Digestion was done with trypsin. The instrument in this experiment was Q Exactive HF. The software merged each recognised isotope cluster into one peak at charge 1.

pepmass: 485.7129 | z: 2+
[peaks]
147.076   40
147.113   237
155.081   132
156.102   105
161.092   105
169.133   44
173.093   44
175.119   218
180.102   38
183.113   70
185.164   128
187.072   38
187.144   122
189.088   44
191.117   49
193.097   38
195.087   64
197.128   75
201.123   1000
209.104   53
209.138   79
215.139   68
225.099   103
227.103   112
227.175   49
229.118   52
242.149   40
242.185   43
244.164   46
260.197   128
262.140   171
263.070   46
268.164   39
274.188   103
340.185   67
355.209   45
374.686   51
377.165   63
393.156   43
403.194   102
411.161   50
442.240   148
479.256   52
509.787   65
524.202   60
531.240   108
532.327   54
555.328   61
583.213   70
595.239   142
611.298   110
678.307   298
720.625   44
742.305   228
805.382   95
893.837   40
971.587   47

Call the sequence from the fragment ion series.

Given a precursor m/z of 485.7129 and a charge of 2+, the neutral mass equals 969.411 Da.

y-ion series, C-terminus onward, starting at 19.018 (water plus a proton):
y1 147.113: +128.095 = K
y2 262.140: +115.027 = D
y3 377.165: +115.025 = D
y4 524.202: +147.037 = M(+15.99)
y5 595.239: +71.037 = A
y6 742.305: +147.066 = F
Remaining mass between the last y ion and MH+: 228.11 = a mass that would fit D + L/I, or E + V

Reading, N- to C-terminus: [228.11]FAM[Oxidation]DDK (unresolved stretches are given as masses).

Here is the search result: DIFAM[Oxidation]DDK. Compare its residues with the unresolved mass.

DI accounts for the 228.11 gap (calc. 228.111).
The whole peptide comes to 969.411 Da, against 969.411 measured.

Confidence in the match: secure
Ion assignments:
* 147.113 = y1
* 262.140 = y2
* 377.165 = y3
* 524.202 = y4
* 595.239 = y5
* 742.305 = y6
* 229.118 = b2
* 531.240 = y5-CH4SO
* 678.307 = y6-CH4SO
* 201.123 = a2